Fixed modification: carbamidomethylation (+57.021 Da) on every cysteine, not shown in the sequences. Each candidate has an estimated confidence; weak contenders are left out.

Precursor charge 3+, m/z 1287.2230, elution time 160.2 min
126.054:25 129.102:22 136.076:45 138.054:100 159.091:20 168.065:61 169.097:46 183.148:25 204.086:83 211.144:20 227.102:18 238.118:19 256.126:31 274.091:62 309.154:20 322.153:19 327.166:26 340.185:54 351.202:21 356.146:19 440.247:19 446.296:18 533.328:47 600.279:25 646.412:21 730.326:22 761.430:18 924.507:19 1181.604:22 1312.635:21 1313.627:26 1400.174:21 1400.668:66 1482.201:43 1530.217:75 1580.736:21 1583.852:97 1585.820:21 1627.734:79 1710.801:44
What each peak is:
| m/z | ion |
|---|---|
| 446.296 | y4 |
| 533.328 | y5 +S |
| 646.412 | y6 +L |
| 761.430 | y7 +D |
| 924.507 | y8 +Y |
| 1181.604 | y10 +EQ |
| 1312.635 | y11 +M |
| 129.102 | y1-H2O |
| 322.153 | a2 |
| 136.076 | imm(Y) |
| 159.091 | imm(W) |
Top hit: WYTSYACPEEPLECMVTDPSMMEQYDLSSLVK
Estimated confidence: 0.60
Next best: something unlisted, 0.40

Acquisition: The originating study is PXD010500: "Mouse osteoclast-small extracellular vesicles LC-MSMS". In terms of species, the sample is from Mus musculus. Sample details: strain: RAW264.7; material: small extracellular vesicles from maturing osteoclasts; treatment: RANKL 100 ng/mL and M-CSF 10 ng/mL; medium: alpha-MEM with 10% FBS; extract: 100,000 g pellet, tryptic digest. The enzyme used for digestion was trypsin. Instrument = Q Exactive.